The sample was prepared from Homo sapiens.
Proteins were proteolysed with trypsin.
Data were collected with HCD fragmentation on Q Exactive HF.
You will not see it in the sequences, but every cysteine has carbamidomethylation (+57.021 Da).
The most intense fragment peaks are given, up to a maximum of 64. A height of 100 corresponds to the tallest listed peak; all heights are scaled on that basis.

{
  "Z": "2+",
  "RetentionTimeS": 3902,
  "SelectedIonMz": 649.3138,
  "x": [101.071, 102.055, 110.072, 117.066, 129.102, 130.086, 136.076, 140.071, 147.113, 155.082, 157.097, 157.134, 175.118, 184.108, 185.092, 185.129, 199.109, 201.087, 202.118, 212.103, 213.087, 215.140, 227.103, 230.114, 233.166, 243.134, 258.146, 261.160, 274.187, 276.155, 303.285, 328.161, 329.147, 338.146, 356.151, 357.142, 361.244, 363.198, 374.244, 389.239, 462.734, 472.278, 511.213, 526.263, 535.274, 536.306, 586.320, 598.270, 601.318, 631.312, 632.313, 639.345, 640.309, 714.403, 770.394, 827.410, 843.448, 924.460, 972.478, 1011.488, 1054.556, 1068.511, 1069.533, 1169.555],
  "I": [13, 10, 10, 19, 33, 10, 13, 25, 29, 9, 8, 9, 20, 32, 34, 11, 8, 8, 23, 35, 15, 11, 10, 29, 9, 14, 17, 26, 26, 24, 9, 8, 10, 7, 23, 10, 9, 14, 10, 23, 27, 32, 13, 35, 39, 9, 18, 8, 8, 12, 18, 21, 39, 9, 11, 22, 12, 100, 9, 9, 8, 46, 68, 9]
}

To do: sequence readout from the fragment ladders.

A precursor at m/z 649.3138 with charge 2+ means a neutral mass of 1296.613 Da.

y ladder, starting at 19.018 for water plus a proton, read from the C-terminus:
y1 175.118: +156.100 = R
y3 363.198: +188.080 = a gap that could be G + M, or S + T
y4 526.263: +163.065 = Y
y5 639.345: +113.082 = L/I
y6 770.394: +131.049 = M
y7 827.410: +57.016 = G
y8 924.460: +97.050 = P
y9 1011.488: +87.028 = S
y10 1068.511: +57.023 = G
y11 1169.555: +101.044 = T
What is left from the last y ion to MH+: 128.07 = Q

These steps get as far as QTGSPGMLY<gap 188.080>R, leaving the gaps open. Each L may be isoleucine.

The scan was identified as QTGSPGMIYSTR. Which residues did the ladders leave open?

ST weighs 188.080, for the gap of 188.080.
The peptide's calculated mass is 1296.613 Da.

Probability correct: 0.99
Peak annotations: 175.118 [y(1)] | 363.198 [y(3)] | 526.263 [y(4)] | 639.345 [y(5)] | 770.394 [y(6)] | 827.410 [y(7)] | 924.460 [y(8)] | 462.734 [y(8)(2+)] | 1011.488 [y(9)] | 1068.511 [y(10)] | 1169.555 [y(11)] | 230.114 [b(2)] | 212.103 [b(2)-H2O] | 213.087 [b(2)-NH3] | 357.142 [b(4)-NH3] | 511.213 [b(6)-NH3] | 101.071 [a(1)] | 202.118 [a(2)] | 640.309 [prec-H2O(2+)] | 155.082 [internal-PG] | 157.097 [internal-SP-CO] | 185.092 [internal-SP] | 136.076 [immonium Y]